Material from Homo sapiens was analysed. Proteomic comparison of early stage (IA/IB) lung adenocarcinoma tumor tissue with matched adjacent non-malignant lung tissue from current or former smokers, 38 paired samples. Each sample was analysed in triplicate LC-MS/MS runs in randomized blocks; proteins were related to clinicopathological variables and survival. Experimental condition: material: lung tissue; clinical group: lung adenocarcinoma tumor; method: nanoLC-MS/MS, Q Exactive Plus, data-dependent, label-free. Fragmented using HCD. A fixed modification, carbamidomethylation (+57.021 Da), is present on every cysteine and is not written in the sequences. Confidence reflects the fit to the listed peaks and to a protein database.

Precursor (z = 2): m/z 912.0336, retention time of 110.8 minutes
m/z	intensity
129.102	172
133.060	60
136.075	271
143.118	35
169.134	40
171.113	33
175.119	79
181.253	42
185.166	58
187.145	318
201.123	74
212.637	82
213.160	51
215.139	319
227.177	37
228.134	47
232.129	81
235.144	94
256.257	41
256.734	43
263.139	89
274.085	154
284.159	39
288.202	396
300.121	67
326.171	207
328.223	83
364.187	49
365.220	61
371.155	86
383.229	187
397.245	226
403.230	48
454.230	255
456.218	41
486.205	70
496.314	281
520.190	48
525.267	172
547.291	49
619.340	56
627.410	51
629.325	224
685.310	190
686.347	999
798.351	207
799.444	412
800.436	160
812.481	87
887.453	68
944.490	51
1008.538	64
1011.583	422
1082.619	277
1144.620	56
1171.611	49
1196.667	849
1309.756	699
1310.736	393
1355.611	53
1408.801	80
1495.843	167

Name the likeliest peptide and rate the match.
#1 TLLSVINAVILGPEDLR: near certain, 99%

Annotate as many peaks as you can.
* 175.119 = y1
* 288.202 = y2
* 403.230 = y3
* 629.325 = y5
* 686.347 = y6
* 1011.583 = y9
* 1082.619 = y10
* 1196.667 = y11
* 1309.756 = y12
* 1408.801 = y13
* 1495.843 = y14
* 215.139 = b2
* 328.223 = b3
* 627.410 = b6
* 812.481 = b8
* 397.245 = b4-H2O
* 496.314 = b5-H2O
* 187.145 = a2
* 143.118 = int. AV-CO
* 171.113 = int. AV
* 185.166 = int. VI-CO
* 201.123 = int. LS
* 213.160 = int. VI
* 227.177 = int. LL
* 228.134 = int. IN

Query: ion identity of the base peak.
The peak at m/z 686.347 comes from y6, that is, the last 6 residues (GPEDLR), charge 1+.

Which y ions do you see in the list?
y1, y2, y3, y5, y6, y9, y10, y11, y12, y13 and y14.